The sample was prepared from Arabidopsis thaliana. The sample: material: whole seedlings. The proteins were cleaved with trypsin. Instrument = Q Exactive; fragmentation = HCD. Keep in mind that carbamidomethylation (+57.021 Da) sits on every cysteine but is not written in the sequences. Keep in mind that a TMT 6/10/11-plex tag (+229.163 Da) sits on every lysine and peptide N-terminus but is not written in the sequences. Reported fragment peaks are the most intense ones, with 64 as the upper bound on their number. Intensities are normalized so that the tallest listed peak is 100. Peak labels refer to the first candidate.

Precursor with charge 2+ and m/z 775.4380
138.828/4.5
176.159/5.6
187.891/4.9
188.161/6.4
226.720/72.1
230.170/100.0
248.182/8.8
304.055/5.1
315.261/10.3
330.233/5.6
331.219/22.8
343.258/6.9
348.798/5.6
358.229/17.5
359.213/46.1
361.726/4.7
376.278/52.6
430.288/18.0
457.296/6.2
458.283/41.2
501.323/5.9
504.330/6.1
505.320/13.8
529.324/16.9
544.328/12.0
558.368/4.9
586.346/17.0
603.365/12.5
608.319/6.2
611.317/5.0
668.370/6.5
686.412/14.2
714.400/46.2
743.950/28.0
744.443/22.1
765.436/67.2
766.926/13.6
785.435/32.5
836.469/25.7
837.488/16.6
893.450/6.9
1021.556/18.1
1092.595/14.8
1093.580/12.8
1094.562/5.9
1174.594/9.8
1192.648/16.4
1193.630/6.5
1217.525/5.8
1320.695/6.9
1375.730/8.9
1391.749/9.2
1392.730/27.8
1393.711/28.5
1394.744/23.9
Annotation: y1 +K = 376.278; y2 +E = 505.320; y4 +PY = 765.436; y5 +A = 836.469; y7 +GQ = 1021.556; y8 +A = 1092.595; b1 +E = 359.213; b2 +V = 458.283; b3 +A = 529.324; b4 +G = 586.346; b5 +Q = 714.400; b6 +A = 785.435; b9 +PYE = 1174.594; a1 = 331.219; a2 = 430.288; a3 = 501.323; a5 = 686.412; prec-NH3++ = 766.926; intact tag = 230.170; y8 13C = 1093.580
Rank 1: EVAGQAPYEK
Match probability: 90%
Modified residues: only the fixed ones; Formula: C64[13C]8H114N14[15N]2O21; Monoisotopic mass: 1548.8554 Da; Mass error: +3.9 ppm; Bonds covered: 8 of 9; Precursor neutral mass: 1548.861 Da